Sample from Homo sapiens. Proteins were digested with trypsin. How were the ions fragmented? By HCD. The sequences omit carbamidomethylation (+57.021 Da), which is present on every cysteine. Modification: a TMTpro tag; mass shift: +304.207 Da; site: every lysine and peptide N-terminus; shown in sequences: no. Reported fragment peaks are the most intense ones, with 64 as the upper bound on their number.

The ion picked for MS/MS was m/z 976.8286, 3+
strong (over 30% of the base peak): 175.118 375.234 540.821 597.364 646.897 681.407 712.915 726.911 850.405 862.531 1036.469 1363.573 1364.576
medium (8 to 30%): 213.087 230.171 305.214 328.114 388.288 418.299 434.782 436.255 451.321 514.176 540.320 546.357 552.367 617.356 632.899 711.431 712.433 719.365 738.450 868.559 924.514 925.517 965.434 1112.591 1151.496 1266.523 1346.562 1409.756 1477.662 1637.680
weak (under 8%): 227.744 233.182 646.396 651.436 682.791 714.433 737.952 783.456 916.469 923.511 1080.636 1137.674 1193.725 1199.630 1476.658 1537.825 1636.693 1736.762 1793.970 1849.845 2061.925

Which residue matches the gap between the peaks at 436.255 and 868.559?
Spacing 432.304 -> lysine (K) with a TMTpro tag, residue mass 432.302.

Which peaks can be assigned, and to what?
y1+ at 175.12, y3+ at 375.23, y7+ at 719.37, y8+ at 850.41, y9+ at 965.43, y10+ at 1036.47, y11+ at 1151.50, y12+ at 1266.52, y13+ at 1363.57, y14+ at 1476.66, y15+ at 1636.69, b1+ at 436.26, b2+ at 868.56, b2++ at 434.78, b4+ at 1080.64, b4++ at 540.82, b5+ at 1193.73, b5++ at 597.36, b6++ at 646.90, b7++ at 726.91, b8++ at 783.46, y13-NH3+ at 1346.56, int PD at 213.09, int PDD at 328.11, int PDDAD at 514.18, whole tag at 305.21, y13+ 13C at 1364.58, y14+ 13C at 1477.66

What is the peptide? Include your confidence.
MKPDIVCIPDDADMGTADSLR
Match confidence: confident
Also possible: none close